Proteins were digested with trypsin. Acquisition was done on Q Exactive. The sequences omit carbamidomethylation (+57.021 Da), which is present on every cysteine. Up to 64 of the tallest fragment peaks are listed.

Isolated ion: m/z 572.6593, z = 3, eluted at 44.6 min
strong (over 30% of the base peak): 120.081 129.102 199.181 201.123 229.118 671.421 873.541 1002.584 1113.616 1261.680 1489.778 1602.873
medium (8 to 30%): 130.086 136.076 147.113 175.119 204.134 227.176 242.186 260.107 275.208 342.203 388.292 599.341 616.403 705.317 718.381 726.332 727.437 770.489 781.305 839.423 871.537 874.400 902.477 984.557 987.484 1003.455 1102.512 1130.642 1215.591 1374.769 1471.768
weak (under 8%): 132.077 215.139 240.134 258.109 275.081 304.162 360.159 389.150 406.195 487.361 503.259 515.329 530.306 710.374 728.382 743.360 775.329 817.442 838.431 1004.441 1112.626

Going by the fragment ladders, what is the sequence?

For the precursor at m/z 572.6593 in charge state 3+, the neutral mass is 1714.956 Da.

Reading the y ions from the C-terminus, with water plus a proton (19.018) as the start:
y1 147.113: +128.095 = K
y2 275.208: +128.095 = K
y3 388.292: +113.084 = L/I
y4 487.361: +99.069 = V
y5 616.403: +129.042 = E
y7 873.541: +257.138 = a gap, perhaps E + K, or R + T
y8 1002.584: +129.043 = E
y9 1130.642: +128.058 = Q
y10 1261.680: +131.038 = M
y11 1374.769: +113.089 = L/I
y13 1602.873: +228.104 = a gap, perhaps D + L/I, or E + V, or M + P, or N + N
From the final y ion to the whole peptide (MH+): 113.09 = L/I

Take a proton (1.007) as the start and read the b series from the N-terminus:
b2 227.176: +226.169 = possibly L/I + L/I
b3 342.203: +115.027 = D

Across the two ladders, b 227.176 to the complement of y 1602.873: 113.08 = L/I

Reading, N- to C-terminus: LLDLMQE(257.138 Da)EVLKK (unresolved stretches are given as masses). Leu and Ile weigh the same, so both are written L.

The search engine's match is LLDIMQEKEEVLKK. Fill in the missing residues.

257.138 Da is KE, whose residues add up to 257.138.
Its calculated mass is 1714.954 Da, and the precursor gives 1714.956.

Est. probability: 99%
Labelled peaks: [(129.102, "y1-H2O"), (130.086, "y1-NH3"), (147.113, "y1"), (199.181, "a2"), (201.123, "internal-LD-CO"), (227.176, "b2"), (229.118, "internal-LD"), (242.186, "internal-LK"), (258.109, "internal-QE"), (260.107, "internal-MQ"), (275.208, "y2"), (342.203, "b3"), (360.159, "internal-DIM"), (388.292, "y3"), (389.150, "internal-MQE"), (487.361, "y4"), (616.403, "y5"), (727.437, "y6-H2O"), (873.541, "y7"), (1002.584, "y8"), (1112.626, "y9-H2O"), (1113.616, "y9-NH3"), (1130.642, "y9"), (1261.680, "y10"), (1374.769, "y11"), (1602.873, "y13")]
Likely also present: NCTVGVIGLGR, 2+, precursor 573.31. Ions: y1 175.119, b2 275.081, y5 515.329, y7 671.421, y8 770.489, y9 871.537